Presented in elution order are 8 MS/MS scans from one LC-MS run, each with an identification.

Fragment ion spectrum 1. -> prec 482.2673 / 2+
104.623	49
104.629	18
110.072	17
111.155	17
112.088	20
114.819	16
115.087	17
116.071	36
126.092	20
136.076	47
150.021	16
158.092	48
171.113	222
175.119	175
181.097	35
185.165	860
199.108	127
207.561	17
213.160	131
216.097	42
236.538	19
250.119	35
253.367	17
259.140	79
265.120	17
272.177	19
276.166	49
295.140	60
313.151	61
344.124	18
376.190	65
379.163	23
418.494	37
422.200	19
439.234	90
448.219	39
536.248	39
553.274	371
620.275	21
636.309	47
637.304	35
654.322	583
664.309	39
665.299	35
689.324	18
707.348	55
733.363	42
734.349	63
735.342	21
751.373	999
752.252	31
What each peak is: 175.119 -> y1, 276.166 -> y2, 439.234 -> y3, 553.274 -> y4, 654.322 -> y5, 751.373 -> y6, 376.190 -> y6++, 213.160 -> b2, 158.092 -> y1-NH3, 259.140 -> y2-NH3, 422.200 -> y3-NH3, 536.248 -> y4-NH3, 636.309 -> y5-H2O, 733.363 -> y6-H2O, 734.349 -> y6-NH3, 185.165 -> a2, 171.113 -> int. PT-CO, 181.097 -> int. PT-H2O, 199.108 -> int. PT, 216.097 -> int. TN, 265.120 -> int. YT, 295.140 -> int. PTN-H2O, 313.151 -> int. PTN, 379.163 -> int. TNY, 112.088 -> Imm-R-NH3, 136.076 -> Imm-Y
Proposed peptide: VIPTNYTR
Probability correct: 99%
Mods: none | Species: Bordetella bronchiseptica | Precursor neutral mass: 962.520 Da

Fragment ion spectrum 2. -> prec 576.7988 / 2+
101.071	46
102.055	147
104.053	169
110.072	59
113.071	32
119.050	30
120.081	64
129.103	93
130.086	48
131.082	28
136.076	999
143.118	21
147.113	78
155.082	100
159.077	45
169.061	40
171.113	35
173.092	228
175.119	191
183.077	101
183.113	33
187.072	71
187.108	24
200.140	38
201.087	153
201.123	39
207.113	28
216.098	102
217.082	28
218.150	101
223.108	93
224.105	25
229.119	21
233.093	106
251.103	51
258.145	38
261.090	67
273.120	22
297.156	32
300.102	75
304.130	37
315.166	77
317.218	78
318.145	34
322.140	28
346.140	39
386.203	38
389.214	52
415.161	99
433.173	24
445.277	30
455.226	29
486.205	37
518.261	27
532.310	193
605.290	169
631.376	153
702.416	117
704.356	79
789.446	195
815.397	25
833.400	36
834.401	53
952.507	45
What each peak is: 147.113 -> y1, 218.150 -> y2, 317.218 -> y3, 445.277 -> y4, 532.310 -> y5, 631.376 -> y6, 702.416 -> y7, 789.446 -> y8, 952.507 -> y9, 201.087 -> b2, 129.103 -> y1-H2O, 130.086 -> y1-NH3, 200.140 -> y2-H2O, 201.123 -> y2-NH3, 258.145 -> y5-NH3++, 183.077 -> b2-H2O, 346.140 -> b3-H2O, 433.173 -> b4-H2O, 102.055 -> a1, 173.092 -> a2, 131.082 -> int. SA-CO, 143.118 -> int. AV-CO, 159.077 -> int. SA, 171.113 -> int. AV, 187.108 -> int. VS, 216.098 -> int. SQ, 223.108 -> int. YS-CO, 233.093 -> int. YS-H2O, 251.103 -> int. YS, 297.156 -> int. VSQ-H2O, 304.130 -> int. AYS-H2O, 315.166 -> int. VSQ, 322.140 -> int. AYS, 386.203 -> int. AVSQ, 101.071 -> Imm-Q, 136.076 -> Imm-Y
Proposed peptide: EAYSAVSQVAK
Probability correct: 99%
Mods: none | Species: Bordetella bronchiseptica | Precursor neutral mass: 1151.583 Da
Probably co-isolated: EGMEVSEVDR (2+, m/z 575.76): 175.119 -> y1, 187.072 -> b2, 389.214 -> y3, 518.261 -> y4, 605.290 -> y5, 704.356 -> y6, 833.400 -> y7

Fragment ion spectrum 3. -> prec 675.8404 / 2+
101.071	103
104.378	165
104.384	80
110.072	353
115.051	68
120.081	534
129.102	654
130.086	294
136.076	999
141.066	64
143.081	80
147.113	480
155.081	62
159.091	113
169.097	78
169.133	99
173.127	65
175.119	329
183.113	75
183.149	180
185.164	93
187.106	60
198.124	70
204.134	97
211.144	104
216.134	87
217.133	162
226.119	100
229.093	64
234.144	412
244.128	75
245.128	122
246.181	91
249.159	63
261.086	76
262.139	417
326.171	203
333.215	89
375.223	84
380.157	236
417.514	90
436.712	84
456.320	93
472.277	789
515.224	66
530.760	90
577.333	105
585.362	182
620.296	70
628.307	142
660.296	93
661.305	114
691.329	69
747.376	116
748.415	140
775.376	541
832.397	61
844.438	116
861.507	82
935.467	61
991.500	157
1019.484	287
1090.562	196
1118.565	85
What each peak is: 147.113 -> y1, 262.139 -> y2, 375.223 -> y3, 472.277 -> y4, 585.362 -> y5, 861.507 -> y7, 115.051 -> b2, 229.093 -> b3, 129.102 -> y1-H2O, 130.086 -> y1-NH3, 244.128 -> y2-H2O, 326.171 -> int. PLD, 136.076 -> Imm-Y
Proposed peptide: GGNNM[Oxidation]LYLPLDK
Probability correct: 99%
Mods: oxidation on M5 | Species: Bordetella bronchiseptica | Precursor neutral mass: 1349.666 Da
Probably co-isolated: NRDELFPFVSK (2+, m/z 676.35): 234.144 -> y2, 333.215 -> y3, 515.224 -> b4, 577.333 -> y5, 628.307 -> b5, 775.376 -> b6, 1118.565 -> b9

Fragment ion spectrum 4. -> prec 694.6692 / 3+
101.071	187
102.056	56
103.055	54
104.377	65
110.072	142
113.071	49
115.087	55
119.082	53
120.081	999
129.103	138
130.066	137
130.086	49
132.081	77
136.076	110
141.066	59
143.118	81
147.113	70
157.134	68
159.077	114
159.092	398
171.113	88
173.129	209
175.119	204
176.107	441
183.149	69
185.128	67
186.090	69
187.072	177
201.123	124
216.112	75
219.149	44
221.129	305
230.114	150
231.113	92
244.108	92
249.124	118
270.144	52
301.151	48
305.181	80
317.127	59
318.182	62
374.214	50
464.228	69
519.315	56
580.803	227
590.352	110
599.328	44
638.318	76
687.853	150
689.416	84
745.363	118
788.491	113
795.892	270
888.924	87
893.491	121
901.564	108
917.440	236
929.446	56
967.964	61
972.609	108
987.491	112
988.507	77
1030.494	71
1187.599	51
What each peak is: 175.119 -> y1, 374.214 -> y3, 580.803 -> y10++, 638.318 -> y11++, 687.853 -> y12++, 745.363 -> y13++, 795.892 -> y14++, 888.924 -> y15++, 917.440 -> y16++, 967.964 -> y17++, 249.124 -> b2, 929.446 -> y8-NH3, 1030.494 -> y9-NH3, 231.113 -> b2-H2O, 221.129 -> a2, 141.066 -> int. TG-H2O, 159.077 -> int. TG, 216.112 -> int. GW-CO, 244.108 -> int. GW, 101.071 -> Imm-Q, 102.056 -> Imm-E, 120.081 -> Imm-F, 159.092 -> Imm-W
Proposed peptide: FTGWTDVDLTETGREQAR
Probability correct: 99%
Mods: none | Species: Bordetella bronchiseptica | Precursor neutral mass: 2080.986 Da

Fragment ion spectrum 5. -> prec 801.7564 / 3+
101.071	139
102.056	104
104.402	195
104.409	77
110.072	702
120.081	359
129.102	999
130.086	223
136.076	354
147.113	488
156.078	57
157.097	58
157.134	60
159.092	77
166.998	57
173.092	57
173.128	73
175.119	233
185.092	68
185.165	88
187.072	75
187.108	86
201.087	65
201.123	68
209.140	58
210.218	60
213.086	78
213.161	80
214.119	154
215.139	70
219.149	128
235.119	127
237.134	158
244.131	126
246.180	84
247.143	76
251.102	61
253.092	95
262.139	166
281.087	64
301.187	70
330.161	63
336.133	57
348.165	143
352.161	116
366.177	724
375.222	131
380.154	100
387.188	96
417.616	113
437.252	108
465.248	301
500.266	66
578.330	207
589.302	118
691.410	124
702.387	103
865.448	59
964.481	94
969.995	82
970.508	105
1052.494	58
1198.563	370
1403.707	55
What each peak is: 147.113 -> y1, 262.139 -> y2, 375.222 -> y3, 1198.563 -> y10, 969.995 -> y17++, 366.177 -> b3, 465.248 -> b4, 578.330 -> b5, 691.410 -> b6, 129.102 -> y1-H2O, 130.086 -> y1-NH3, 244.131 -> y2-H2O, 348.165 -> b3-H2O, 201.123 -> a2, 437.252 -> a4, 352.161 -> int. DHV, 387.188 -> int. LSDA, 110.072 -> Imm-H
Proposed peptide: IDHVLLSDALKPHC[Carbamidomethyl]VAC[Carbamidomethyl]VIDK
Probability correct: 90%
Mods: carbamidomethylation on C14 and carbamidomethylation on C17 | Species: Bordetella bronchiseptica | Precursor neutral mass: 2402.247 Da

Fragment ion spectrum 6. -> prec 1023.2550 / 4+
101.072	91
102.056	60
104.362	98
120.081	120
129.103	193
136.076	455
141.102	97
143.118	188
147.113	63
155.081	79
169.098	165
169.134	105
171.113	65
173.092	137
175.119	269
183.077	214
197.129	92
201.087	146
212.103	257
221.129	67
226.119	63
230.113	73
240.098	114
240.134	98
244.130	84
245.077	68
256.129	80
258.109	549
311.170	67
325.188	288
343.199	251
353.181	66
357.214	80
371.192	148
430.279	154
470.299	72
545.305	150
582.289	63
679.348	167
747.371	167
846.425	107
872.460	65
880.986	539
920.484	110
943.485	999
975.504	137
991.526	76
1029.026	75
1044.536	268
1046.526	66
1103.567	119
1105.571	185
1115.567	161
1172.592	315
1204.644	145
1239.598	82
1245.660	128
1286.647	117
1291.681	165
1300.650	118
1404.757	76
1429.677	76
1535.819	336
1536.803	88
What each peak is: 175.119 -> y1, 430.279 -> y4, 545.305 -> y5, 747.371 -> y7, 846.425 -> y8, 943.485 -> y9, 1044.536 -> y10, 1115.567 -> y11, 1172.592 -> y12, 1300.650 -> y14, 201.087 -> b2, 258.109 -> b3, 371.192 -> b4, 183.077 -> b2-H2O, 240.098 -> b3-H2O, 353.181 -> b4-H2O, 1286.647 -> b23-H2O++, 102.056 -> a1, 173.092 -> a2, 230.113 -> a3, 343.199 -> a4, 141.102 -> int. PA-CO, 143.118 -> int. GI-CO, 169.098 -> int. PA, 169.134 -> int. PV-CO, 171.113 -> int. GI, 197.129 -> int. PV, 226.119 -> int. QP, 101.072 -> Imm-Q, 136.076 -> Imm-Y
Proposed peptide: EAGIPTAVHYPRPIHAQPAYEQYAEGAGATPVSDDLAAR
Probability correct: 90%
Mods: none | Species: Bordetella bronchiseptica | Precursor neutral mass: 4088.991 Da

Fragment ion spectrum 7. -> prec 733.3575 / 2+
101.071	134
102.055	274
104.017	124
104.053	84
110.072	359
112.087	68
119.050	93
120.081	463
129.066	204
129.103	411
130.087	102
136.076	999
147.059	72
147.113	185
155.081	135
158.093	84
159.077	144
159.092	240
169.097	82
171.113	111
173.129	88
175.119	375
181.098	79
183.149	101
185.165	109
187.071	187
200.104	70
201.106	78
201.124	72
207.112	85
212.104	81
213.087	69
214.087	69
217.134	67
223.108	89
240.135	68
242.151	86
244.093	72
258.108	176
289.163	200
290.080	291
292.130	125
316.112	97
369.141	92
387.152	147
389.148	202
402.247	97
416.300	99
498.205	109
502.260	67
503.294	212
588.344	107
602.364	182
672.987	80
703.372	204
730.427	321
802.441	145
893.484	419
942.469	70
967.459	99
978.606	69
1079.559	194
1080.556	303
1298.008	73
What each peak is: 175.119 -> y1, 289.163 -> y3, 402.247 -> y4, 503.294 -> y5, 602.364 -> y6, 730.427 -> y7, 893.484 -> y8, 1079.559 -> y9, 129.066 -> b2, 258.108 -> b3, 387.152 -> b4, 158.093 -> y1-NH3, 369.141 -> b4-H2O, 101.071 -> a2, 316.112 -> int. GEE, 102.055 -> Imm-E, 112.087 -> Imm-R-NH3, 136.076 -> Imm-Y, 159.092 -> Imm-W
Proposed peptide: AGEEWYQVTLGGR
Probability correct: 99%
Mods: none | Species: Bordetella bronchiseptica | Precursor neutral mass: 1464.700 Da

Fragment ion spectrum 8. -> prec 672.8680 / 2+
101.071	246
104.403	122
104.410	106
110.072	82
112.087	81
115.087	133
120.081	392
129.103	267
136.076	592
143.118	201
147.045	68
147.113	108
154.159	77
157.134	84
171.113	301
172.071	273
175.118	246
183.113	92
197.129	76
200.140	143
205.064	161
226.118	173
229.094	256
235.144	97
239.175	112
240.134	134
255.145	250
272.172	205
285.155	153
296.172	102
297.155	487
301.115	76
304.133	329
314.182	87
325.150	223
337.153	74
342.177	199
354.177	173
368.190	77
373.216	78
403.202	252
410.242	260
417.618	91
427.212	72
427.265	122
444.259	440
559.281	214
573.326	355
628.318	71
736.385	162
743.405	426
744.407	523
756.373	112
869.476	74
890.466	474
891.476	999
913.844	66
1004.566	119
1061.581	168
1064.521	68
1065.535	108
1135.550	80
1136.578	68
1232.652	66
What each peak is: 175.118 -> y1, 272.172 -> y2, 373.216 -> y3, 444.259 -> y4, 559.281 -> y5, 743.405 -> y7, 890.466 -> y8, 171.113 -> b2, 285.155 -> b3, 342.177 -> b4, 255.145 -> y2-NH3, 325.150 -> b4-NH3, 143.118 -> a2, 314.182 -> a4, 229.094 -> int. GNG, 112.087 -> Imm-R-NH3, 120.081 -> Imm-F
Proposed peptide: LGNGLFALDATPR
Probability correct: 99%
Mods: none | Species: Bordetella bronchiseptica | Precursor neutral mass: 1343.721 Da

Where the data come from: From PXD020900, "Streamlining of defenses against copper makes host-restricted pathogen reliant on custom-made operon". Organism: Bordetella bronchiseptica. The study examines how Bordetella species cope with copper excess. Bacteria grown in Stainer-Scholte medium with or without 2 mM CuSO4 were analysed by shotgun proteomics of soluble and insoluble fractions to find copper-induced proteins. The sample: material: cells; medium: Stainer-Scholte medium. The protease used was trypsin. Data were collected on Q Exactive.